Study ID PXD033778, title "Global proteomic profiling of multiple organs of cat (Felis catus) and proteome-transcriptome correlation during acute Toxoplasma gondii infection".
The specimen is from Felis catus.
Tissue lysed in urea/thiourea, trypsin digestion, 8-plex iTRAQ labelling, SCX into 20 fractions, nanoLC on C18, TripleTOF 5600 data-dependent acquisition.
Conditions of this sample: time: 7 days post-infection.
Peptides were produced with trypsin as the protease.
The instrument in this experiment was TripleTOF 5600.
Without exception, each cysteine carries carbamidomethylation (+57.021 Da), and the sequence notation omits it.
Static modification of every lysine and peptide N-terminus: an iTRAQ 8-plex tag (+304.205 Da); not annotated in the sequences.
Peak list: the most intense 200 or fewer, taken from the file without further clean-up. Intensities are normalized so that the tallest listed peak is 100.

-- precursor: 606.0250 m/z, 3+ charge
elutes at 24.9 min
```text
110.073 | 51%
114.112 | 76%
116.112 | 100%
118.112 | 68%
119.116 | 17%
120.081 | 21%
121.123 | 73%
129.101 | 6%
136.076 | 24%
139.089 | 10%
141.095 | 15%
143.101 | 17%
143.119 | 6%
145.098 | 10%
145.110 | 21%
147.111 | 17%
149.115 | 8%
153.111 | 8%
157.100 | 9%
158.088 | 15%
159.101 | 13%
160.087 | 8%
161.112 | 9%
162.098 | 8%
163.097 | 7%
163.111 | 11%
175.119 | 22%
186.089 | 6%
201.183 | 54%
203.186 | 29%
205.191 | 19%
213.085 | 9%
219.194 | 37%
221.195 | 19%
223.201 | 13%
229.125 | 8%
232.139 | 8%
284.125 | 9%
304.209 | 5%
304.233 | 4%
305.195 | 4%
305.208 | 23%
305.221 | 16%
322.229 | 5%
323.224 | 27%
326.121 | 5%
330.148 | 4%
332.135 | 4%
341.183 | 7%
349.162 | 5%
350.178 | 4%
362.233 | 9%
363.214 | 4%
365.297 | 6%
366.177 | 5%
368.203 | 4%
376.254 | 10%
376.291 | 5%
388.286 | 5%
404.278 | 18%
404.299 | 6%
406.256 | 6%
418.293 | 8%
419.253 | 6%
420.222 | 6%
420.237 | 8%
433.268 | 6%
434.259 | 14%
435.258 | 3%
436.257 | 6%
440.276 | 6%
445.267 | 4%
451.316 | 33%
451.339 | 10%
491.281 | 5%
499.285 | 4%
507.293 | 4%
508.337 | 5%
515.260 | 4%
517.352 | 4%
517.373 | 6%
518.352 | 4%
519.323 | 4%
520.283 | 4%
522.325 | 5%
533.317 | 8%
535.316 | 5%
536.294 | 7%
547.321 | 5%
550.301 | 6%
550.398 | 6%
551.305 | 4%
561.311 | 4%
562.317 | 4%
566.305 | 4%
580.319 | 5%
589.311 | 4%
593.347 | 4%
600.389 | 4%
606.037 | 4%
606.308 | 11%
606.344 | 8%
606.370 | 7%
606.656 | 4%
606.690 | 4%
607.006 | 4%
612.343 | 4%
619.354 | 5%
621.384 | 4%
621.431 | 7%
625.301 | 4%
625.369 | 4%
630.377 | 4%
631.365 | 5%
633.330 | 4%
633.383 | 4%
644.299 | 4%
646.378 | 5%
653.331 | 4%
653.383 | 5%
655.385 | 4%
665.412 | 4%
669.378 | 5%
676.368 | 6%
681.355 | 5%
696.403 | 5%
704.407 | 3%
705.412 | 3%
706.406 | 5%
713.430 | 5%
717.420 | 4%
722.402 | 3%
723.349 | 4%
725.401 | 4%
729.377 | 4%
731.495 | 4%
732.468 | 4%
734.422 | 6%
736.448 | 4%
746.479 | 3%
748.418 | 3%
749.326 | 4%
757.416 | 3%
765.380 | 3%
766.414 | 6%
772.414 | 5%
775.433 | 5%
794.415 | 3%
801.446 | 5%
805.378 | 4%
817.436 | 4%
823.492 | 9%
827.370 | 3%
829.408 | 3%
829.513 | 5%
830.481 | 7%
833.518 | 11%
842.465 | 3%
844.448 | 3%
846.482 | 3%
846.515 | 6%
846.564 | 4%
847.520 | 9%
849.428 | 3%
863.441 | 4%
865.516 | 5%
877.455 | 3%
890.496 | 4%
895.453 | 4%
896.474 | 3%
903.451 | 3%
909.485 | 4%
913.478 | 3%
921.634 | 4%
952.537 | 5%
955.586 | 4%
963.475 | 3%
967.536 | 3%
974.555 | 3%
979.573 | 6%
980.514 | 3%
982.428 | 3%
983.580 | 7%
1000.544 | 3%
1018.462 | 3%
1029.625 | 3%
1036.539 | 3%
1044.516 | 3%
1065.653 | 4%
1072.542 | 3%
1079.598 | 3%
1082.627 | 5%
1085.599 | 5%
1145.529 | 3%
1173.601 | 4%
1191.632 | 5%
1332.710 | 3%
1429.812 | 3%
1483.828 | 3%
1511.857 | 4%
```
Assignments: {"110.073": "Imm-H", "114.112": "reporter", "116.112": "reporter", "118.112": "reporter", "119.116": "reporter", "121.123": "reporter", "376.291": "a1", "404.278": "b1", "451.316": "y1", "517.373": "b2", "550.398": "y2", "606.037": "parent^3", "606.370": "parent^3 iso1", "621.431": "y3", "731.495": "b4", "736.448": "y4", "833.518": "y5", "846.515": "b5", "952.537": "y6-H2O", "955.586": "a6", "983.580": "b6", "1085.599": "y7"}
Matches:
1) VLTLDHPDAVK [high, 90%]
Formula: C68[13C]14H138N20[15N]2O23; Mass error: -10.1 ppm; Explained intensity: 30%; Protein: Geranylgeranyl diphosphate synthase 1 (GGPS1, A0ABI7Z5X6); Residues: 103-113; Organism: Felis catus; Neutral mass: 1815.053 Da